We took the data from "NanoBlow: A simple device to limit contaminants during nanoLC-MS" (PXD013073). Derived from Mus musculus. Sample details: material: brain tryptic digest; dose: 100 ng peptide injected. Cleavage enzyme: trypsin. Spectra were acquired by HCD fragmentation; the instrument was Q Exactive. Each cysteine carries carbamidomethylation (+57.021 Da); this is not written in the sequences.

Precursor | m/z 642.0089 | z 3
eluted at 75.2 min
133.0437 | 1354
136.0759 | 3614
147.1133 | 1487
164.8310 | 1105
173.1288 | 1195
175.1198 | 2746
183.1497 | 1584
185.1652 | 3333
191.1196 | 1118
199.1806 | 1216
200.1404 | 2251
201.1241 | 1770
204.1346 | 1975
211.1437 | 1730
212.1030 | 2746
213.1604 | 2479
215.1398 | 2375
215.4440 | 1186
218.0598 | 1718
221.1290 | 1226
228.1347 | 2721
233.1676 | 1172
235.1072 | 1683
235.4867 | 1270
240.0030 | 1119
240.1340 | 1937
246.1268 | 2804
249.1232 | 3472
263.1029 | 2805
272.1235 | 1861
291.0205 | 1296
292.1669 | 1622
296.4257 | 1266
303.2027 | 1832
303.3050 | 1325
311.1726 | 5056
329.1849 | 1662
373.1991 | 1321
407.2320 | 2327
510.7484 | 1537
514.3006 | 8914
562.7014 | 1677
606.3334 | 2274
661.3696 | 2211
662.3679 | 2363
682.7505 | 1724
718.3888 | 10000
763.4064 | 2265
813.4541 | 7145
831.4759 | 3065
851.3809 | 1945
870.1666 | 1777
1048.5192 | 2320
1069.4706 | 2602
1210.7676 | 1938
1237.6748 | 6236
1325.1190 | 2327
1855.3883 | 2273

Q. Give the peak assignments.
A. 147.1133 [y(1)]; 204.1346 [y(2)]; 303.2027 [y(3)]; 514.3006 [y(5)]; 661.3696 [y(6)]; 718.3888 [y(7)]; 831.4759 [y(8)]; 1048.5192 [y(10)]; 292.1669 [b(2)]; 763.4064 [b(7)]; 373.1991 [b(7)-H2O^2]; 272.1235 [internal-DGV]; 311.1726 [internal-PNV]; 133.0437 [imm(C(cam))]; 136.0759 [imm(Y)]

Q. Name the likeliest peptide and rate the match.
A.
* YKDGVVTIGCIGFPNVGK, 0.99

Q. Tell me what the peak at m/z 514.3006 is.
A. The peak at m/z 514.3006 is y(5): the last 5 residues (PNVGK), charge 1+.

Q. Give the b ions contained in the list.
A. b2 and b7.

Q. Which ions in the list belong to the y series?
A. y1, y2, y3, y5, y6, y7, y8 and y10.